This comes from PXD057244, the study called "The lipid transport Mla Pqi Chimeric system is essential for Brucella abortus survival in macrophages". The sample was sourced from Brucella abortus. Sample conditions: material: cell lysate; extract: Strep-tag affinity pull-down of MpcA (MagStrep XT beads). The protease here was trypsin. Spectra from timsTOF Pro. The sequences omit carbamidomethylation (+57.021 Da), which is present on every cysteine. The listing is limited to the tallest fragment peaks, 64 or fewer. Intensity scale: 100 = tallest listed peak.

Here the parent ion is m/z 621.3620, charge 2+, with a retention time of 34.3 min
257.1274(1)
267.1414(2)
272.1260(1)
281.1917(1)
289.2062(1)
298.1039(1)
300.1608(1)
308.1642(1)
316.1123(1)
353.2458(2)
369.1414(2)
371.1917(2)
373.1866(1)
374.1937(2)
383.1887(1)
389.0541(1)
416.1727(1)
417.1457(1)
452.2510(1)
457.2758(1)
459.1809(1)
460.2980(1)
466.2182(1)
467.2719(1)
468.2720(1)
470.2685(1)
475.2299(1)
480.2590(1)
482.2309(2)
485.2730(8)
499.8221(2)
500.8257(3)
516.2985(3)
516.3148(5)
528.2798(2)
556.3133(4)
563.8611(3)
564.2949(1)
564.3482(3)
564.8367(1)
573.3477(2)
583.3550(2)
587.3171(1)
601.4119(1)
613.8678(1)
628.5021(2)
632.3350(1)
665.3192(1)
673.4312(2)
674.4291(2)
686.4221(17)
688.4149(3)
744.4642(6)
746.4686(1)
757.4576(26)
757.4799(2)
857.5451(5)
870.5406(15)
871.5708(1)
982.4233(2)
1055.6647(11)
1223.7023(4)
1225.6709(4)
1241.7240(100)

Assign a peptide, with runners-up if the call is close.
1. DAGKIAGLEVLR (99%)

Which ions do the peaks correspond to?
371.19 -> int AGLE; 457.28 -> a5; 485.27 -> b5; 499.82 -> y9++; 516.31 -> y4; 556.31 -> b6; 686.42 -> y6; 757.46 -> y7; 870.54 -> y8; 1055.66 -> y10; 1241.72 -> parent

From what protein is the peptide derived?
Chaperone protein DnaK (dnaK, Q57AD7), residues 156 to 167.

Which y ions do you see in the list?
y4, y6, y7, y8, y9 and y10.

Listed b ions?
b5 and b6.

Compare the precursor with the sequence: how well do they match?
m/z (calc) = 621.3642; error = -3.6 ppm.